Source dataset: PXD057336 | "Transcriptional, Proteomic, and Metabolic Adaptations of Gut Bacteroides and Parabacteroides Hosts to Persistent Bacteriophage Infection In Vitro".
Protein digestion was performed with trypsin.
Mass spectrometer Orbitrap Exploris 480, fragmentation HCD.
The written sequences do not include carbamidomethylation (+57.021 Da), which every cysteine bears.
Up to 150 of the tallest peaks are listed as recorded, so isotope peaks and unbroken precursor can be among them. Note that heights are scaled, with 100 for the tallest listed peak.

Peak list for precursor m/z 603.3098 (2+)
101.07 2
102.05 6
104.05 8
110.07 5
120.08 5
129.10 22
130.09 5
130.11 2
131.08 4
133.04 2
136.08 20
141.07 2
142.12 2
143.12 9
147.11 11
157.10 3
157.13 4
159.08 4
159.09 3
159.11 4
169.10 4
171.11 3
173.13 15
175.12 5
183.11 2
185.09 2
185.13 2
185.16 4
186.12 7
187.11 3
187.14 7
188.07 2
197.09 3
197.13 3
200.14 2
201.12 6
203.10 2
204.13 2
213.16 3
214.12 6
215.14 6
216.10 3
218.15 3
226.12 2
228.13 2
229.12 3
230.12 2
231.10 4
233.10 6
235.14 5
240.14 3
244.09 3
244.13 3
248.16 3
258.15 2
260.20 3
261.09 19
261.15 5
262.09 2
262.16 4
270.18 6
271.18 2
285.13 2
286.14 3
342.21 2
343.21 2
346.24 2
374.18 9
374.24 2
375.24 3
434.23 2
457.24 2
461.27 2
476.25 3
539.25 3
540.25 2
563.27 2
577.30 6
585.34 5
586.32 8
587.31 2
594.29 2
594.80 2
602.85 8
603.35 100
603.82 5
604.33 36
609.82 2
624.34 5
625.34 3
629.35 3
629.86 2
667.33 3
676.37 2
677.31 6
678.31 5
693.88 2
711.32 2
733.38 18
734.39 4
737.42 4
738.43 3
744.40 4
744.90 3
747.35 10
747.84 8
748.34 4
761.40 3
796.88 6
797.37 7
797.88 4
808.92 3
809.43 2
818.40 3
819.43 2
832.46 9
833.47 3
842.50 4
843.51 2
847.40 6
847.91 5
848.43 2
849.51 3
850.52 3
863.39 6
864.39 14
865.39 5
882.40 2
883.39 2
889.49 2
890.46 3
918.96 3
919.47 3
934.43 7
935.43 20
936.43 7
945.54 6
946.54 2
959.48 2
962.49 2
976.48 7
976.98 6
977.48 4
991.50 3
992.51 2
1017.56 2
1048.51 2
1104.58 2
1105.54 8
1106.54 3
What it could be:
- MELVGVTGTNGK - 0.90
Modifications: none | Molecular formula: C50H88N14O18S | Explained intensity: 20% | Bonds covered: 8 of 11 | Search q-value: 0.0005
Ions assigned:
* 102.05 = imm E
* 104.05 = imm M
* 129.10 = y_1-H2O
* 130.09 = y_1-NH3
* 130.11 = y_1-H2O M+1
* 147.11 = y_1
* 186.12 = y_2-H2O
* 187.11 = y_2-NH3
* 204.13 = y_2
* 233.10 = a_2
* 240.14 = GVT-H2O internal
* 258.15 = GVT internal
* 261.09 = b_2
* 262.09 = b_2 M+1
* 374.18 = b_3
* 476.25 = y_5
* 577.30 = y_6
* 594.80 = prec-NH3^2
* 676.37 = y_7
* 733.38 = y_8
* 734.39 = y_8 M+1
* 832.46 = y_9
* 833.47 = y_9 M+1
* 945.54 = y_10
* 946.54 = y_10 M+1
Probably mixed in: VGIAWNESAEK (2+), giving b_2 157.10, b_3 270.18, y_4 434.23, y_5 563.27, y_6 677.31, y_7 863.39, y_8 934.43